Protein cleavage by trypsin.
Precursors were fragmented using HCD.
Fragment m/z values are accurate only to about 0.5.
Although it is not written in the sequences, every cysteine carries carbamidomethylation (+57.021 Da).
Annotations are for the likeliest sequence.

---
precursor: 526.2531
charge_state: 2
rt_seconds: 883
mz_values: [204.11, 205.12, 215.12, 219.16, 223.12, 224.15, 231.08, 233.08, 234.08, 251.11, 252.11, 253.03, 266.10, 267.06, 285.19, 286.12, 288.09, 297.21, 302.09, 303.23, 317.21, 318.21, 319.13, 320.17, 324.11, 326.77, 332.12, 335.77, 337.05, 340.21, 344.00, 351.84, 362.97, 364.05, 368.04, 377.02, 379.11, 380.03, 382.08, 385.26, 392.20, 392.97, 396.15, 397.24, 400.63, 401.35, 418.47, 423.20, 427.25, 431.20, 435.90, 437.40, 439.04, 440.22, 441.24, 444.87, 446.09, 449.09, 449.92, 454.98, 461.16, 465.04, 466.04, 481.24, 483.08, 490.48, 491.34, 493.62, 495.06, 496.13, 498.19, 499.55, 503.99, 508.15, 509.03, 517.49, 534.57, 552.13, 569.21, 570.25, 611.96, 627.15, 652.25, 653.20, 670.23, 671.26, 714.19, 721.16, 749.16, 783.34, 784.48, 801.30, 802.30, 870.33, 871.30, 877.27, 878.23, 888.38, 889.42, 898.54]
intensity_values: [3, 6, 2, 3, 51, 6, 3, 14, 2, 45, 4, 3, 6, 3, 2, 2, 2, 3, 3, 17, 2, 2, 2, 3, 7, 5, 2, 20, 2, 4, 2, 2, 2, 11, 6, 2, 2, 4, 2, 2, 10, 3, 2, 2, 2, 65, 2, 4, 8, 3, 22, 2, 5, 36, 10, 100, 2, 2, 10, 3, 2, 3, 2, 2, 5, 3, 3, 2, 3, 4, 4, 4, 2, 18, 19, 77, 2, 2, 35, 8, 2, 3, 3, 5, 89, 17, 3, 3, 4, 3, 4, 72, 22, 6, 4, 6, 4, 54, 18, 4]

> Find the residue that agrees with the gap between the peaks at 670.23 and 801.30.
The spacing of 131.07 matches methionine (M), whose residue mass is 131.04.

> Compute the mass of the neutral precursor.
It is 1050.492 Da, since (m/z − 1.00728) × 2 gives that value.

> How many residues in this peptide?
Number of residues: 8.

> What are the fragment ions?
m/z 223.12: a_2
m/z 233.08: b_2-18
m/z 251.11: b_2
m/z 303.23: y_2
m/z 335.77: y_5^2
m/z 364.05: b_3-18
m/z 382.08: b_3
m/z 392.20: y_6-18^2
m/z 401.35: y_6^2
m/z 423.20: y_3-17
m/z 435.90: y_7-18^2
m/z 440.22: y_3
m/z 441.24: y_3 iso1
m/z 444.87: y_7^2
m/z 465.04: b_4-18
m/z 483.08: b_4
m/z 517.49: precursor-18^2
m/z 569.21: y_4
m/z 570.25: y_4 iso1
m/z 652.25: y_5-18
m/z 670.23: y_5
m/z 671.26: y_5 iso1
m/z 749.16: b_6
m/z 783.34: y_6-18
m/z 801.30: y_6
m/z 802.30: y_6 iso1
m/z 870.33: y_7-18
m/z 877.27: b_7
m/z 878.23: b_7 iso1
m/z 888.38: y_7
m/z 889.42: y_7 iso1

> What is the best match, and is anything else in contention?
YSMTEHKR (prob. 0.99)

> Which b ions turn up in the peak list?
b2, b3, b4, b6 and b7.

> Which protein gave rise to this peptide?
NH(3)-dependent NAD(+) synthetase (nadE, P08164), residues 253 to 260.